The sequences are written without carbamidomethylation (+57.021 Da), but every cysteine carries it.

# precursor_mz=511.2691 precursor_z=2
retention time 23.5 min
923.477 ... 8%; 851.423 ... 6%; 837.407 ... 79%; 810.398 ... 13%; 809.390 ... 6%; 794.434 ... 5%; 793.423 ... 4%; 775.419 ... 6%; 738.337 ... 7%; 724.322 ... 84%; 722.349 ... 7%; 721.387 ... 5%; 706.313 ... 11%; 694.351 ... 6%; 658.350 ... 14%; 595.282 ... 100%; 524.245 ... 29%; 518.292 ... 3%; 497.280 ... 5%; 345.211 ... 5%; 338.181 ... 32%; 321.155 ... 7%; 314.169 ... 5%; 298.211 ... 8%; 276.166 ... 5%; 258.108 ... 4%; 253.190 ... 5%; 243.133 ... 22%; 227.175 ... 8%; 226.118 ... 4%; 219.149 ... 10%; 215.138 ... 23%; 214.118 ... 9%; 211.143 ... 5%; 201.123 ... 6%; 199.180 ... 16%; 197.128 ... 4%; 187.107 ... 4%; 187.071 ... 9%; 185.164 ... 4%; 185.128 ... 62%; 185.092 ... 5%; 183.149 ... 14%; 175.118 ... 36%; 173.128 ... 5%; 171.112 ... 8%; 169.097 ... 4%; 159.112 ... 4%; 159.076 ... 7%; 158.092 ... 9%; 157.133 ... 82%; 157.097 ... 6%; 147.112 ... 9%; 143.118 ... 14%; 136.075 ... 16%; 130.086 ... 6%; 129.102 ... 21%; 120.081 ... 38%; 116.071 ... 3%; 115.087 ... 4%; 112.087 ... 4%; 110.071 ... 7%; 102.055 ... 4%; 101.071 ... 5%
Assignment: ALLEAGEYR (prob. 99%)
Backbone bonds with an ion: 6 of 8; Observed mass: 1020.524 Da; Residues the ladder does not order: A1-L2, G6-E7
Assignments: 102.055 is Imm-E, 112.087 is Imm-R-17, 136.075 is Imm-Y, 157.133 is a(2), 158.092 is y(1)-17, 159.076 is int GE-28, 175.118 is y(1), 185.128 is b(2), 187.071 is int GE, 199.180 is int LL-28, 215.138 is int LE-28, 227.175 is int LL, 243.133 is int LE, 258.108 is int EAG, 298.211 is b(3), 314.169 is int LEA, 321.155 is y(2)-17, 338.181 is y(2), 524.245 is y(4), 595.282 is y(5), 706.313 is y(6)-18, 724.322 is y(6), 837.407 is y(7)

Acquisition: Recorded for this sample: organism: Homo sapiens; material: ancient dental calculus; protein fraction: insoluble (GuHCl). The digesting enzyme was trypsin.